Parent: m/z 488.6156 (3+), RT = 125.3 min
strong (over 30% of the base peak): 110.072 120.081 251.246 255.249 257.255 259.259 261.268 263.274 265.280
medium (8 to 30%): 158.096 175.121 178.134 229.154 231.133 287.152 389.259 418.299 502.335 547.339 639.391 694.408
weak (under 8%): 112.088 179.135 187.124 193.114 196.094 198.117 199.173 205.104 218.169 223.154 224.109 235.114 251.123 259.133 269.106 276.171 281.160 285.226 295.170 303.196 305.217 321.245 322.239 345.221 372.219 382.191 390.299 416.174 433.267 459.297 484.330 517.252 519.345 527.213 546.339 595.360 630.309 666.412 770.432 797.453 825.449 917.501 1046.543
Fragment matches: 175.12: y1; 276.17: y2; 502.34: y4; 639.39: y5; 770.43: y6; 917.50: y7; 1046.54: y8; 418.30: b1; 547.34: b2; 694.41: b3; 825.45: b4; 372.22: y3-NH3; 484.33: y4-H2O; 390.30: a1; 519.35: a2; 666.41: a3; 797.45: a4; 382.19: internal MHI; 416.17: internal FMH; 110.07: imm H; 112.09: imm R-NH3; 120.08: imm F
Hits:
1. (tmtpro)-LEFMHILTR	99%
PTMs: a TMTpro tag on the N-terminus
Molecular formula: C61[13C]7H111N15[15N]2O16S
Explained intensity: 39%
Observed mass: 1462.825 Da

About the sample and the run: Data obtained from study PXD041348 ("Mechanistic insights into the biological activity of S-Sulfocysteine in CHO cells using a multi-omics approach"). This sample is of Cricetulus griseus origin. Experimental condition: run type: fraction series; strain: CHO-K1 GS; material: cells; extract: tryptic peptides, high pH reversed-phase fraction; fraction: fraction 4. Cleavage enzyme: trypsin. Acquired on timsTOF Pro.